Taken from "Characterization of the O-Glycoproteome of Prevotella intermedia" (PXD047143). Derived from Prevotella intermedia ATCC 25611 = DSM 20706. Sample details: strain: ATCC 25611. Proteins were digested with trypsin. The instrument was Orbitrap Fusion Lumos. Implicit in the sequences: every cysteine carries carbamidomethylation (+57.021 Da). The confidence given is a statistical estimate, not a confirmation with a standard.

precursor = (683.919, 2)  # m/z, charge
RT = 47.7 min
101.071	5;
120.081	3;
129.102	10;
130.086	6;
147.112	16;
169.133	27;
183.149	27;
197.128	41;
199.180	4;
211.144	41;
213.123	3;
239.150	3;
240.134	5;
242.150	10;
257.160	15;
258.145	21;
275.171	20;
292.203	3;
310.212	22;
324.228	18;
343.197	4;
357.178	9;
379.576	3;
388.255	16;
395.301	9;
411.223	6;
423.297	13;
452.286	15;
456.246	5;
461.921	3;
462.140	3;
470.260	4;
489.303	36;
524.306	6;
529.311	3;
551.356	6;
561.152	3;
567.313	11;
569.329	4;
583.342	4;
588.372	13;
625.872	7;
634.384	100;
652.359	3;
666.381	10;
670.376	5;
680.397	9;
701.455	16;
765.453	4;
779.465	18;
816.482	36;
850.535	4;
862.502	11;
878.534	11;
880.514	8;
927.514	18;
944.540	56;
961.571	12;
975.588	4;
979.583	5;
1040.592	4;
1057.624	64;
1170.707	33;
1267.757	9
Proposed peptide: VPLLQDLVTIQK
P(correct): 99%
Modifications: none
Monoisotopic mass: 1365.8232 Da
Bonds covered: 11 of 11
Observed mass: 1365.823 Da
Cleavage: one end was not made by the enzyme
Explained peaks: y11 2+ 634.384, y9 1057.624, y8 944.540, b2 197.128, int PL 211.144, y7 816.482, y4 489.303, y10 1170.707, a2 169.133, int PL-CO 183.149, b3 310.212, y2-NH3 258.145, y2 275.171, y8-NH3 927.514, b7 779.465, int PLL 324.228, y3 388.255, y6 701.455, y1 147.112, int PLLQ 452.286, y2-H2O 257.160, y5 588.372, b4 423.297, b9-H2O 961.571, int PLLQD 567.313, b8 878.534, y1-H2O 129.102, b6 666.381, int LQ 242.150, a4 395.301, y11 1267.757, int PLLQDL 680.397, int LQD 357.178, y11-NH3 2+ 625.872, b5 551.356, y1-NH3 130.086, imm(Q) 101.071, int QDLV 456.246, b9 979.583, int LLQD 470.260, y9-NH3 1040.592, a8 850.535, int TIQ 343.197, y9 2+ 529.311, b3-H2O 292.203